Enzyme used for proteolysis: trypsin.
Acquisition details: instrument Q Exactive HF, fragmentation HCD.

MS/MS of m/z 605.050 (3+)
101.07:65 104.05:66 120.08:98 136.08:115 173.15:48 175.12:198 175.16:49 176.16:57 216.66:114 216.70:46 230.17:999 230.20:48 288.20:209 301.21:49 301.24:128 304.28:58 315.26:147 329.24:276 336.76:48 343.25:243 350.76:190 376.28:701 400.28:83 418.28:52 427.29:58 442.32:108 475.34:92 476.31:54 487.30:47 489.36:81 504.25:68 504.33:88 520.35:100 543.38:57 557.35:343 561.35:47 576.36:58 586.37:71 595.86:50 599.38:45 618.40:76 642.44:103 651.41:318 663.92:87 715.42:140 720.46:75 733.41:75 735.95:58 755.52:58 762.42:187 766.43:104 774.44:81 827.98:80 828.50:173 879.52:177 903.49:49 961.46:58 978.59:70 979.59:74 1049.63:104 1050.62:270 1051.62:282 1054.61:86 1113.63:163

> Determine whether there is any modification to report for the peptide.
Reportable modification: yes; a TMT 6/10/11-plex tag on the N-terminus and a TMT 6/10/11-plex tag on K2.

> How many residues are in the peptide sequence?
A total of 12 residues.

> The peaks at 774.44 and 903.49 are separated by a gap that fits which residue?
A residue mass of 129.04, that of glutamate (E), matches the observed gap of 129.05.

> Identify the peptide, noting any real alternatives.
* (tmt)-LK(tmt)PIESSILAQR, probability 99%

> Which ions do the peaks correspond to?
m/z 230.17: whole tag
m/z 343.25: b1
m/z 175.12: y1
m/z 350.76: b2++
m/z 1113.63: y10
m/z 315.26: a1
m/z 520.35: b5++
m/z 663.92: b8++
m/z 774.44: y7
m/z 720.46: b9++
m/z 101.07: imm(Q)
m/z 735.95: y11++
m/z 903.49: y8
m/z 487.30: y4
m/z 599.38: precursor-NH3+++

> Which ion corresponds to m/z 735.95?
m/z 735.95 is assigned as y11++, that is, the last 11 residues (KPIESSILAQR), charge 2+.

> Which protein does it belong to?
Ribosomal protein S6 kinase alpha-1 (Rps6ka1, Q63531), residues 714 to 725.

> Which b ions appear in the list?
b1, b2, b5, b8 and b9.

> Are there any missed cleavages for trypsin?
Count: 0.